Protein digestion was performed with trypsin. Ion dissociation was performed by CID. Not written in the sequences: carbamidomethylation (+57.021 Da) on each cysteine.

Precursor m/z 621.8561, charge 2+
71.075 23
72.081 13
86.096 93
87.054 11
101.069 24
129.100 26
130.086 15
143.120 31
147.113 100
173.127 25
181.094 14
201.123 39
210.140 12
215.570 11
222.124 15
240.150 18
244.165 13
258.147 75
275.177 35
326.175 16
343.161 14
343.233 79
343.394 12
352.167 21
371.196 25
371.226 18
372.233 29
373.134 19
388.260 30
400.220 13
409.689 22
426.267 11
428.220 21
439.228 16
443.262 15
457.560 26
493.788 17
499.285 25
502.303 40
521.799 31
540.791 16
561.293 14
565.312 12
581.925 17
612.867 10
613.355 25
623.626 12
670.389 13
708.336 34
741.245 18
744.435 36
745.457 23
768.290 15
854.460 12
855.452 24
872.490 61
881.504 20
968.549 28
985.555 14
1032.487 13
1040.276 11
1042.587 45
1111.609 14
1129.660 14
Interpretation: LSGLQELNIQK
Chance of being right: 0.99
Modified residues: none
Formula: C54H95N15O18
Calculated mass: 1241.6980 Da
Precursor mass error: -0.2 ppm
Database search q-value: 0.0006
Residues the ladder does not order: E6-L7
Peaks accounted for:
y_1: 147.113
imm L/I: 86.096
a_4: 343.233
b_3: 258.147
y_7: 872.490
y_9: 1042.587
y_4: 502.303
b_2: 201.123
y_6: 744.435
y_2: 275.177
y_9++: 521.799
y_3: 388.260
b_9: 968.549
internal LQE: 371.196
a_2: 173.127
b_5: 499.285
imm Q: 101.069
b_8: 855.452
b_4: 371.226
y_1-NH3: 130.086
y_8: 985.555
y_10-H2O: 1111.609
y_10++: 565.312
y_7-H2O: 854.460
imm N: 87.054